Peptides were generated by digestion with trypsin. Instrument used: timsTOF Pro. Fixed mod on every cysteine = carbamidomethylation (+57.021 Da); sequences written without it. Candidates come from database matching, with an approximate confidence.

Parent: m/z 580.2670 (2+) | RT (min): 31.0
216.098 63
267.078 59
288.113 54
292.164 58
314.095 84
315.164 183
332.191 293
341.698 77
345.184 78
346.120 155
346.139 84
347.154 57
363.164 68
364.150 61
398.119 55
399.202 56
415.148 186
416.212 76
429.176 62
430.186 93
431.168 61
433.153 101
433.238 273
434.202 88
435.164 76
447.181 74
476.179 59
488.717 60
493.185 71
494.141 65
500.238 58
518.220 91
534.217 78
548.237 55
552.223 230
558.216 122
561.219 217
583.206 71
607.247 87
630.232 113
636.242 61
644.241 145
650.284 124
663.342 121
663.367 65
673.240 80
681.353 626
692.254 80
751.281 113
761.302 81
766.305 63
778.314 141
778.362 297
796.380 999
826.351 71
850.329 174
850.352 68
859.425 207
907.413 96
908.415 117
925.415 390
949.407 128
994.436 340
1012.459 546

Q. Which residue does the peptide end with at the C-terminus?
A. Lysine (K)

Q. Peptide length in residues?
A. 10 residues.

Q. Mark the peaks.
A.
332.191 y3 +NAK
433.238 y4 +T
681.353 y6 +TF
796.380 y7 +D
925.415 y8 +E
1012.459 y9 +S
364.150 b3 +FSE
315.164 y3-NH3
416.212 y4-NH3
663.342 y6-H2O
778.362 y7-H2O
907.413 y8-H2O
994.436 y9-H2O
346.139 b3-H2O
216.098 int(TN)
346.120 int(EDT)
363.164 int(FTN)
433.153 int(SEDT)
434.202 int(FTNA)

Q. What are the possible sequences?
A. FSEDTFTNAK
Match probability: 0.99

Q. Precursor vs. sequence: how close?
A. The calculated value is m/z 580.2669, and the resulting error is +0.1 ppm.

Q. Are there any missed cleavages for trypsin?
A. None were missed.

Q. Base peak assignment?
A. m/z 796.380, ion y7, the last 7 residues (DTFTNAK), charge 1+.